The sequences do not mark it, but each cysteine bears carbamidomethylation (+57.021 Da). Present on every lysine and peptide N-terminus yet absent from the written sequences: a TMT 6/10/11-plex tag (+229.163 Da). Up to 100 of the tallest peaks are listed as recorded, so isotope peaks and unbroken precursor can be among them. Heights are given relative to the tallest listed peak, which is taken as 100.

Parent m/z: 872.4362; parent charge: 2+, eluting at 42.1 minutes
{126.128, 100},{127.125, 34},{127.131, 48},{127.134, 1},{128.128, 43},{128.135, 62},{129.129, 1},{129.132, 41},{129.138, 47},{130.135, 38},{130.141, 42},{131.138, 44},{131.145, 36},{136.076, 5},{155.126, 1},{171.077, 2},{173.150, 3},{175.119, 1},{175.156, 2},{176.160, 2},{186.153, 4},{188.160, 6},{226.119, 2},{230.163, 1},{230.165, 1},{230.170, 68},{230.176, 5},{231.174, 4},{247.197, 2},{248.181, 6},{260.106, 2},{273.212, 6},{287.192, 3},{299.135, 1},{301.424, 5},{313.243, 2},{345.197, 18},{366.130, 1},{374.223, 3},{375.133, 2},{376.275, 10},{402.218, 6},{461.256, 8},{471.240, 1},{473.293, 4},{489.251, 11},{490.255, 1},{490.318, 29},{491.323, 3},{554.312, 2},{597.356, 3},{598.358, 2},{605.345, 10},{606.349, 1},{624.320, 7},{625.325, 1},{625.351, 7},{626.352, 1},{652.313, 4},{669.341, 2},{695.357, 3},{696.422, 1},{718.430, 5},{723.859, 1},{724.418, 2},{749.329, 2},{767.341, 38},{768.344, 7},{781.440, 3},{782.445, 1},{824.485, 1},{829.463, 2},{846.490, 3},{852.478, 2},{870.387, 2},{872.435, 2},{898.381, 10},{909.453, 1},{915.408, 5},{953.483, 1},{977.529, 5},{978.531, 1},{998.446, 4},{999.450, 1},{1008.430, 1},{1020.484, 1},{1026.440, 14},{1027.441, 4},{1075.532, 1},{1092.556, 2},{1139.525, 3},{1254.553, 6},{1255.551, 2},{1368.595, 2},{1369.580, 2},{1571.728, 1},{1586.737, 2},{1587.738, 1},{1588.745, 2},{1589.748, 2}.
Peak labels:
ion	m/z
y1 +K	376.275
y2 +N	490.318
y3 +D	605.345
y4 +I	718.430
y5 +Q	846.490
y6 +M	977.529
y7 +D	1092.556
b1 +D	345.197
b2 +G	402.218
b3 +S	489.251
b4 +Y	652.313
b5 +D	767.341
b6 +M	898.381
b7 +Q	1026.440
b8 +I	1139.525
b9 +D	1254.553
b10 +N	1368.595
y2-NH3	473.293
y5-NH3	829.463
y7-NH3	1075.532
b3-H2O	471.240
b5-H2O	749.329
b7-H2O	1008.430
a2	374.223
a3	461.256
a4	624.320
a6	870.387
a7	998.446
precursor++	872.435
int. MQ	260.106
int. SYD	366.130
int. DMQ	375.133
Y immonium	136.076
intact tag	230.170
reporter	126.128
reporter	127.125
reporter	127.131
reporter	127.134
reporter	128.128
reporter	128.135
reporter	129.129
reporter	129.132
reporter	129.138
reporter	130.135
reporter	130.141
reporter	131.138
reporter	131.145
intact tag iso1	231.174
b3 iso1	490.255
y2 iso1	491.323
y3 iso1	606.349
a4 iso1	625.325
b5 iso1	768.344
y6 iso1	978.531
a7 iso1	999.450
b7 iso1	1027.441
b9 iso1	1255.551
Candidates:
- DGSYDMQIDNK (confidence 99%)
Theoretical neutral mass: 1742.8551 Da
Mass error: +1.6 ppm
Bonds covered: 10 of 10
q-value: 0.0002
Source protein: Methylcrotonoyl-CoA carboxylase subunit alpha, mitochondrial (Mccc1, Q99MR8)
Position in protein: 567-577
Observed mass: 1742.858 Da

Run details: Sample: Mus musculus. Sample details: run type: fraction series; material: hippocampus; time: 12 months of age; extract: RIPA-insoluble fraction (8 M urea, 2% SDS); tmt mix: wild type and N40K transgenic; fraction: 28. Protease for the digest: trypsin. Fragment spectra were generated by HCD and measured on Q Exactive HF.